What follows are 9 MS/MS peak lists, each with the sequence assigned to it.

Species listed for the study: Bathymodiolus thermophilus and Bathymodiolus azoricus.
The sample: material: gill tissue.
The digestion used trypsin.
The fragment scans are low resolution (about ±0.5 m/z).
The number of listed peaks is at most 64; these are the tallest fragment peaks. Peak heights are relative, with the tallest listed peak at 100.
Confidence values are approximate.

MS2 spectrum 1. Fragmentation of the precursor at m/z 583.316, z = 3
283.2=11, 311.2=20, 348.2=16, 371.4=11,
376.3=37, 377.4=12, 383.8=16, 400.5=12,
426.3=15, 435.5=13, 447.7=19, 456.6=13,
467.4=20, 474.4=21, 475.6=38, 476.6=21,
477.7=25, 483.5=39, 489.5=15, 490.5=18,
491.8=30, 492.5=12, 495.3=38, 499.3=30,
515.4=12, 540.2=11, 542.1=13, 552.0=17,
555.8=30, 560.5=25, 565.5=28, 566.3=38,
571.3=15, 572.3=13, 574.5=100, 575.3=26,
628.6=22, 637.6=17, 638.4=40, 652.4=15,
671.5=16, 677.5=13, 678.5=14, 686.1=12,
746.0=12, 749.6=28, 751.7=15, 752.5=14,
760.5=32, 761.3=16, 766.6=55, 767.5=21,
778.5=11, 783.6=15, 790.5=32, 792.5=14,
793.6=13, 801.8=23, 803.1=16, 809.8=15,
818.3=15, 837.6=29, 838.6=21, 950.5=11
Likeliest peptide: IDKNIAQQAQYSIQK
Chance of being right: 99%
Competing matches: -
Mods: none; Observed mass: 1746.926 Da
Marked peaks: y4 at 475.6, y5 at 638.4, y6 at 766.6, y7 at 837.6, y8^2 at 483.5, y13^2 at 760.5, y14^2 at 818.3, b7 at 783.6, b8^2 at 456.6, b9^2 at 491.8, b10^2 at 555.8, b14^2 at 801.8, b11^2 or b6-H2O at 637.6, y6 13C at 767.5

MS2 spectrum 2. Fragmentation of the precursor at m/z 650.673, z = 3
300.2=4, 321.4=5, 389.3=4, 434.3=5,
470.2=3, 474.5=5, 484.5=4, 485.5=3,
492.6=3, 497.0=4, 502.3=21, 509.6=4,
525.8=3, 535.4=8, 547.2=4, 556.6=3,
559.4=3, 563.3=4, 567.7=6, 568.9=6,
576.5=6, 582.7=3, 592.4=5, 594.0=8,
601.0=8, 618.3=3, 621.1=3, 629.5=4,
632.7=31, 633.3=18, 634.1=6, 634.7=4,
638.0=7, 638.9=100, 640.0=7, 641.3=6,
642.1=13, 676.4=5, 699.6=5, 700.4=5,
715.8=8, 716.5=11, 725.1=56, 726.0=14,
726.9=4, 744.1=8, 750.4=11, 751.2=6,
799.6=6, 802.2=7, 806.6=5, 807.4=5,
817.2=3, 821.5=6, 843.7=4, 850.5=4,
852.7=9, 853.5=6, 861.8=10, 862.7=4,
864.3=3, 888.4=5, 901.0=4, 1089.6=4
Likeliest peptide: IDTTAPSLTTQANTTLSSK
Chance of being right: 99%
Competing matches: -
Mods: none; Observed mass: 1948.997 Da
Marked peaks: y3 at 321.4, y4 at 434.3, y5 at 535.4, y7 at 750.4, y8 at 821.5, y10^2 at 525.8, y11^2 at 576.5, y12^2 at 632.7, y13^2 at 676.4, y14^2 at 725.1, y17^2 at 861.8, b5 at 502.3, b8 at 799.6, y14-H2O^2 at 715.8, y17-H2O^2 at 852.7, y7 13C at 751.2

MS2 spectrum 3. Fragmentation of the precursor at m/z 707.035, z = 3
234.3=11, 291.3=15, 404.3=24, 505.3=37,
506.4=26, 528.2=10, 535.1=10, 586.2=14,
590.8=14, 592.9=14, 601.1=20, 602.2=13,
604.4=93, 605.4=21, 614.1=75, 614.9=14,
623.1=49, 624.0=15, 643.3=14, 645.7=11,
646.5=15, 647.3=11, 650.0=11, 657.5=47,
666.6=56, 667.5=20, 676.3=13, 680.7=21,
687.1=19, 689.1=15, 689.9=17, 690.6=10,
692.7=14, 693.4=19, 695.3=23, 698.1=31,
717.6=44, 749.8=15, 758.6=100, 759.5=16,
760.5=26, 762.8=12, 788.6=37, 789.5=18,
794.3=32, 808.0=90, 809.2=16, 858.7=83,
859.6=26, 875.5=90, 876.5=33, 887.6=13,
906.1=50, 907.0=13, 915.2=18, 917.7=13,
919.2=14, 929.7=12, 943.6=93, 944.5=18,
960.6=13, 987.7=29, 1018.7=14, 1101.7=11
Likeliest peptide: RFEVDIDPETEAIVTIGSK
Chance of being right: 99%
Competing matches: -
Mods: none; Observed mass: 2118.083 Da
Marked peaks: y2 at 234.3, y3 at 291.3, y4 at 404.3, y5 at 505.3, y6 at 604.4, y7 at 717.6, y8 at 788.6, y10 at 1018.7, y12^2 at 623.1, y13^2 at 680.7, y15^2 at 794.3, b6 at 760.5, b7 at 875.5, b9 at 1101.7, b11^2 at 666.6, b13^2 at 758.6, b14^2 at 808.0, b15^2 at 858.7, b16^2 at 915.2, b17^2 at 943.6, b10-H2O^2 at 592.9, b11-H2O^2 at 657.5, b16-H2O^2 at 906.1, y6 13C at 605.4, y8 13C at 789.5, b7 13C at 876.5

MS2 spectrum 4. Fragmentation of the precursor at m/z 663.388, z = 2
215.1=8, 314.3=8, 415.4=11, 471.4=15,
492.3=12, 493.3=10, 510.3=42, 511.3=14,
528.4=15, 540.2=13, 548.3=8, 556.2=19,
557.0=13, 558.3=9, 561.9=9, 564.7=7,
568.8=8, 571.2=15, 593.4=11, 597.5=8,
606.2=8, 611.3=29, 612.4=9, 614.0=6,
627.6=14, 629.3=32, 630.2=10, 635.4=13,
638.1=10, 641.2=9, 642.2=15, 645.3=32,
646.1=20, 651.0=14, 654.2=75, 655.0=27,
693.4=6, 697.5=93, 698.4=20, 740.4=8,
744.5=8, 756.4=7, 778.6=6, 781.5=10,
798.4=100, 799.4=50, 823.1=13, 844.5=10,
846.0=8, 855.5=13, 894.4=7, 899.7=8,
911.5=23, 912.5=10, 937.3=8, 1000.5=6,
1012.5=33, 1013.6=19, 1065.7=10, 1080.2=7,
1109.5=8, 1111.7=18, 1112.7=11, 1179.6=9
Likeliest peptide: TLVTITPEPLNK
Chance of being right: 99%
Competing matches: -
Mods: none; Observed mass: 1324.761 Da
Marked peaks: y4 at 471.4, y6 at 697.5, y7 at 798.4, y8 at 911.5, y9 at 1012.5, y10 at 1111.7, b2 at 215.1, b3 at 314.3, b4 at 415.4, b5 at 528.4, b6 at 629.3, b8 at 855.5, b10 at 1065.7, b11 at 1179.6, y8-NH3 at 894.4, b5-H2O at 510.3, b6-H2O at 611.3, precursor-H2O^2 at 654.2, b5-H2O 13C at 511.3, b6-H2O 13C at 612.4, b6 13C at 630.2, y6 13C at 698.4, y7 13C at 799.4, y8 13C at 912.5, y9 13C at 1013.6, y10 13C at 1112.7

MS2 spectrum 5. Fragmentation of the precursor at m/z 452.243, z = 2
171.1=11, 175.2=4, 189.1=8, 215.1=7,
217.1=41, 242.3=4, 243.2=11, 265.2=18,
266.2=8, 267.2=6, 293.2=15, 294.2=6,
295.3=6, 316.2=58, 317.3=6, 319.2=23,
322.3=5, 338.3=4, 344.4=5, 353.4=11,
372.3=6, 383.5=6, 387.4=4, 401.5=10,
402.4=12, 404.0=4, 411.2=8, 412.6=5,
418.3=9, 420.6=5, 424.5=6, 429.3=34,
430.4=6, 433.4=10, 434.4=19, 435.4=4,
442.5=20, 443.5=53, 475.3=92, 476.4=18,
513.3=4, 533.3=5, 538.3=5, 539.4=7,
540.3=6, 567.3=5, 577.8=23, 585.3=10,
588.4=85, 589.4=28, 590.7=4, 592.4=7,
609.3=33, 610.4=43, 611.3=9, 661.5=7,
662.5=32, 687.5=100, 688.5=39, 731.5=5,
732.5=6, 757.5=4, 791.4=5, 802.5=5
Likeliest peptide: TDVLGVGDK
Chance of being right: 99%
Competing matches: -
Mods: none; Observed mass: 902.471 Da
Marked peaks: y3 at 319.2, y4 at 418.3, y5 at 475.3, y6 at 588.4, y7 at 687.5, y8 at 802.5, b2 at 217.1, b3 at 316.2, b4 at 429.3, b6 at 585.3, b8 at 757.5, b4-H2O at 411.2, b6-H2O at 567.3, a2 at 189.1, precursor-H2O^2 at 443.5, b4 13C at 430.4, y5 13C at 476.4, y6 13C at 589.4, y7 13C at 688.5

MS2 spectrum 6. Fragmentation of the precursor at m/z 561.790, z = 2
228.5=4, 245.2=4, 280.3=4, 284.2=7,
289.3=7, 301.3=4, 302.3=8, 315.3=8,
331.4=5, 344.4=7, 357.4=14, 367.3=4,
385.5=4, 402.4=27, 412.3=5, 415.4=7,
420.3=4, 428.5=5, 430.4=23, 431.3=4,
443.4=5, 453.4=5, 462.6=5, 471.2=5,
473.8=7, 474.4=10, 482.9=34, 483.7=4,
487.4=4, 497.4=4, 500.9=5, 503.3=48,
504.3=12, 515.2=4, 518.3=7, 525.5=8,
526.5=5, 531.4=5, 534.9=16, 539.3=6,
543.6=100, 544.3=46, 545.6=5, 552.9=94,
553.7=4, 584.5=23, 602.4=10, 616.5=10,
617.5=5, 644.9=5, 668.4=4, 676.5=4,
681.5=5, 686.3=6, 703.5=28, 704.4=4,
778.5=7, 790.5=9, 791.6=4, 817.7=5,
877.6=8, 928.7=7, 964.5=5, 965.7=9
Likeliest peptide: SASSSSLTLNR
Chance of being right: 99%
Competing matches: -
Mods: none; Observed mass: 1121.565 Da
Marked peaks: y2 at 289.3, y3 at 402.4, y4 at 503.3, y5 at 616.5, y6 at 703.5, y7 at 790.5, y8 at 877.6, y9 at 964.5, y9^2 at 482.9, b5 at 420.3, y8-H2O^2 at 430.4, b4-H2O at 315.3, b7-H2O at 602.4, precursor-H2O^2 at 552.9, y4 13C at 504.3, y5 13C at 617.5, y6 13C at 704.4, y7 13C at 791.6

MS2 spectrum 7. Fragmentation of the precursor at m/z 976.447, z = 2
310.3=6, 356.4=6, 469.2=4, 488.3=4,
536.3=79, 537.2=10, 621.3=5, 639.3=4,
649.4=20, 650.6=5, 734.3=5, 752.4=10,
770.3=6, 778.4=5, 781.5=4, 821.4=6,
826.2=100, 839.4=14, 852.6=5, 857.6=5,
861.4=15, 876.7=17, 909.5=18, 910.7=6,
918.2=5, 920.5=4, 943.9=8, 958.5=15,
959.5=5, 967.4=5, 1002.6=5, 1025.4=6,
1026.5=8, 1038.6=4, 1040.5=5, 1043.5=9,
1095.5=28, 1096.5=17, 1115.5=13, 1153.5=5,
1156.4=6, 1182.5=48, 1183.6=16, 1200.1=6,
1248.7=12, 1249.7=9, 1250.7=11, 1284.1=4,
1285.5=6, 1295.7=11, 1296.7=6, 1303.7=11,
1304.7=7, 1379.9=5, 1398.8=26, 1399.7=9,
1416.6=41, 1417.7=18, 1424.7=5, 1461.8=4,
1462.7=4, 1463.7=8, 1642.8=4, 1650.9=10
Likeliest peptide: EATPEELSGEMELPEYK
Chance of being right: 99%
Competing matches: -
Mods: none; Observed mass: 1950.879 Da
Marked peaks: y2 at 310.3, y4 at 536.3, y5 at 649.4, y6 at 778.4, y7 at 909.5, y8 at 1038.6, y9 at 1095.5, y10 at 1182.5, y11 at 1295.7, y12 at 1424.7, y14 at 1650.9, y14^2 at 826.2, y15^2 at 876.7, b7 at 770.3, b8 at 857.6, b10 at 1043.5, b12 at 1303.7, b13 at 1416.6, b15 at 1642.8, b6-H2O at 639.3, b7-H2O at 752.4, b8-H2O at 839.4, b10-H2O at 1025.4, b11-H2O at 1156.4, b12-H2O at 1285.5, b13-H2O at 1398.8, precursor-H2O^2 at 967.4, y4 13C at 537.2, y5 13C at 650.6, y7 13C at 910.7, y9 13C at 1096.5, y10 13C at 1183.6, y11 13C at 1296.7, b12 13C at 1304.7, b13-H2O 13C at 1399.7, b13 13C at 1417.7

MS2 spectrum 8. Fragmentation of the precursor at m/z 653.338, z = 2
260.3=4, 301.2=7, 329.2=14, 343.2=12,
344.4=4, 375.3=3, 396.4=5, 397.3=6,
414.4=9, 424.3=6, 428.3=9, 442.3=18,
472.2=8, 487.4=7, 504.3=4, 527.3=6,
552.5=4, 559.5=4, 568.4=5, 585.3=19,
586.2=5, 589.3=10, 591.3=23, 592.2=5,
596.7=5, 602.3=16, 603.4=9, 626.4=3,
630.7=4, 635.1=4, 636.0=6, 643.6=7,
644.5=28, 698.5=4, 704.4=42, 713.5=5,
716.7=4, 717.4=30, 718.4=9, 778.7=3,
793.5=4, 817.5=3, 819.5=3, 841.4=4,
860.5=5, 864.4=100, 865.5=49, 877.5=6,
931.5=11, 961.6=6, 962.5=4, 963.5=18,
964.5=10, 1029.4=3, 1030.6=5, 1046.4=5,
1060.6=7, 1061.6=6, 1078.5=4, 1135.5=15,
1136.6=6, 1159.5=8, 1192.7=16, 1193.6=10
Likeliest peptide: IGGDVFDDNIIK
Chance of being right: 99%
Competing matches: -
Mods: none; Observed mass: 1304.661 Da
Marked peaks: y2 at 260.3, y4 at 487.4, y5 at 602.3, y6 at 717.4, y7 at 864.4, y8 at 963.5, y9 at 1078.5, y10 at 1135.5, y10^2 at 568.4, y11 at 1192.7, y11^2 at 596.7, b4 at 343.2, b5 at 442.3, b6 at 589.3, b7 at 704.4, b8 at 819.5, b10 at 1046.4, b11 at 1159.5, y5-NH3 at 585.3, y9-H2O at 1060.6, b5-H2O at 424.3, b10-NH3 at 1029.4, precursor-H2O^2 at 644.5, y5-NH3 13C at 586.2, y6 13C at 718.4, y7 13C at 865.5, y8 13C at 964.5, y10 13C at 1136.6, y11 13C at 1193.6

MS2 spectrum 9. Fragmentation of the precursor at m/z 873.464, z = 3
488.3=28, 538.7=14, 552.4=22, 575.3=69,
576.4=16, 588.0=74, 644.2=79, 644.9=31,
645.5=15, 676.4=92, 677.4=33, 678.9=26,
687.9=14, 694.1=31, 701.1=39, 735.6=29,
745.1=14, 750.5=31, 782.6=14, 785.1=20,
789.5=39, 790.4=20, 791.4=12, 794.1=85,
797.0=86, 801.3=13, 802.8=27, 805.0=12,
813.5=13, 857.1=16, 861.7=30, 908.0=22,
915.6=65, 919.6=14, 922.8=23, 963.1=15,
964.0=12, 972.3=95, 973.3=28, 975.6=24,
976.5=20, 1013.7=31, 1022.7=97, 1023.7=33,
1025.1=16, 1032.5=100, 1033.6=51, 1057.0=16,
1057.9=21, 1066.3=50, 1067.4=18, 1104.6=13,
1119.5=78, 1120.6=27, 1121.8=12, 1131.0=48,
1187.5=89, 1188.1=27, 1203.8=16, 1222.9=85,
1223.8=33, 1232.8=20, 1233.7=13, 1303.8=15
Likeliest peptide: LVPPHGSDTINALALSGDALTSELAR
Chance of being right: 99%
Competing matches: -
Mods: none; Observed mass: 2617.370 Da
Marked peaks: y4 at 488.3, y5 at 575.3, y6 at 676.4, y7 at 789.5, y9 at 975.6, y10 at 1032.5, y11 at 1119.5, y12 at 1232.8, y13 at 1303.8, y24^2 at 1203.8, b14^2 at 694.1, b15^2 at 750.5, b16^2 at 794.1, b19^2 at 915.6, b20^2 at 972.3, b21^2 at 1022.7, b22^2 at 1066.3, b23^2 at 1131.0, b24^2 at 1187.5, b25^2 at 1222.9, y15-H2O^2 at 735.6, b16-H2O^2 at 785.1, b17-H2O^2 at 813.5, b20-H2O^2 at 963.1, y5 13C at 576.4, y6 13C at 677.4, y7 13C at 790.4, y10 13C at 1033.6, y11 13C at 1120.6, y12 13C at 1233.7